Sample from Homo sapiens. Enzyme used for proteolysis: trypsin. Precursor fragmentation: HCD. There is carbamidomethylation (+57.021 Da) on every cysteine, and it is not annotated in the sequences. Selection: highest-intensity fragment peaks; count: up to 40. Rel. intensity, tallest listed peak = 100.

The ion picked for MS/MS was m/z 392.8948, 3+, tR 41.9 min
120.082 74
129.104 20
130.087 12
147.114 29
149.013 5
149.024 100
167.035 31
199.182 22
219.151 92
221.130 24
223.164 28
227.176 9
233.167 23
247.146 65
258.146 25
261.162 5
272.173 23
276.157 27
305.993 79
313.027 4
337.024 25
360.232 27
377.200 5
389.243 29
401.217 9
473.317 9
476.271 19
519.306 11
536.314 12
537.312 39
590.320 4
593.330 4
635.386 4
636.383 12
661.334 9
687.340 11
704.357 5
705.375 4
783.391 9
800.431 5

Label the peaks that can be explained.
mz,ion
147.114,y1 +K
276.157,y2 +E
389.243,y3 +L
476.271,y4 +S
590.320,y5 +N
704.357,y6 +N
247.146,b2 +VF
360.232,b3 +I
473.317,b4 +I
129.104,y1-H2O
130.087,y1-NH3
258.146,y2-H2O
687.340,y6-NH3
219.151,a2
199.182,int II-CO
227.176,int II
233.167,int FI-CO
261.162,int FI
120.082,imm(F)

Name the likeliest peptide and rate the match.
1) VFIINNSLEK (99%)

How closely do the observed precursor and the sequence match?
The calculated m/z is 392.8923, so the error is +6.4 ppm.